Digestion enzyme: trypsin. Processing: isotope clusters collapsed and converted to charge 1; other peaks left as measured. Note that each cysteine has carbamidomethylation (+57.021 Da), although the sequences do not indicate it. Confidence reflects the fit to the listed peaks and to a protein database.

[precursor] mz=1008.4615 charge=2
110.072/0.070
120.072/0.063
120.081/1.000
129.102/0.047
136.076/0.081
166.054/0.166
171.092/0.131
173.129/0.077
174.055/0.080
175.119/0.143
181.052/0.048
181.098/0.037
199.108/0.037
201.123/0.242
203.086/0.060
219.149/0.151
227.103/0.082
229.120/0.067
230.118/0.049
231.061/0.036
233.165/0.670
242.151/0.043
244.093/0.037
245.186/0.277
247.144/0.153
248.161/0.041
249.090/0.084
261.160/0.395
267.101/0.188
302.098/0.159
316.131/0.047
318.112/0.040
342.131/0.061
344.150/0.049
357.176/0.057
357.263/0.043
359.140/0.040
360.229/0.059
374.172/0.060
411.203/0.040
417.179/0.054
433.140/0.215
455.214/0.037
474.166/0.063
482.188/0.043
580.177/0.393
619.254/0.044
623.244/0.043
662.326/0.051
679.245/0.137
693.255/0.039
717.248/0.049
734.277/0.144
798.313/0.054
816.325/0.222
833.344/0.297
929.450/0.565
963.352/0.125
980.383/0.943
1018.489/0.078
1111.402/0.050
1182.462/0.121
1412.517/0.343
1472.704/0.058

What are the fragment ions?
ion	m/z
y2	245.186
b2	249.090
b6	734.277
b7	833.344
b8	980.383
b10	1182.462
b12	1412.517
b3-18	359.140
b4-18	474.166
b6-17	717.248
b7-17	816.325
b8-17	963.352
int. DI-28	201.123
int. MA	203.086
int. VF-28	219.149
int. DI	229.120
int. DD	231.061
int. FL-28	233.165
int. QD	244.093
int. VF	247.144
int. FL	261.160
int. ADD	302.098
int. MAD	318.112
int. IVF	360.229
int. MADD	433.140
Imm-F	120.081

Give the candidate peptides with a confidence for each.
  M(ox)TQDNQVM(ox)MADDIVFLI (0.95)

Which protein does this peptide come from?
DNA replication licensing factor MCM3 (LOC118269633, A0A2H1WWS3, Spodoptera frugiperda), residues 788 to 804 (not unique: other genes encoding it, 1).

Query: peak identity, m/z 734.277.
What appears at m/z 734.277 is b6, namely the first 6 residues (MTQDNQ), charge 1+.